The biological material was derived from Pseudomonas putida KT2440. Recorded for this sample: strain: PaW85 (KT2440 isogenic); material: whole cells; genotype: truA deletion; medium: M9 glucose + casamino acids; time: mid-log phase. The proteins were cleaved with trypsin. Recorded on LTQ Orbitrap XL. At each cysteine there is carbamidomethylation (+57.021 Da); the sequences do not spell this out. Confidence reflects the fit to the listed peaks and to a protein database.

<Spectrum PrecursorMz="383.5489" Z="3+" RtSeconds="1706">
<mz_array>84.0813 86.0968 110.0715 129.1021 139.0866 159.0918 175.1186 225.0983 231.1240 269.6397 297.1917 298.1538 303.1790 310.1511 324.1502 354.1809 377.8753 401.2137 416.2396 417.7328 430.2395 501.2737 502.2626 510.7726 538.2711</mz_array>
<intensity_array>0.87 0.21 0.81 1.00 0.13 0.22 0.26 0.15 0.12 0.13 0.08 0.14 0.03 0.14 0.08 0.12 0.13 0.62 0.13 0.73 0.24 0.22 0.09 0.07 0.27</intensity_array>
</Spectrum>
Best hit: KWPAKHPER, probability 99%
Formula: C53H81N17O12 | Theoretical neutral mass: 1147.6251 Da | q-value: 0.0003 | Source protein: Glutathione S-transferase family protein (PP_4104, Q88FJ1) | Residues: 12-20 | Taxon: Pseudomonas putida | Measured neutral mass: 1147.625 Da
Peaks accounted for: y1 at 175.12, y3 at 401.21, y4 at 538.27, y4^2 at 269.64, y7^2 at 417.73, y8^2 at 510.77, y8-NH3^2 at 502.26, b2-NH3 at 298.15, p-NH3^3 at 377.88, int. PAK at 297.19, Imm-K-NH3 at 84.08, Imm-H at 110.07, Imm-W at 159.09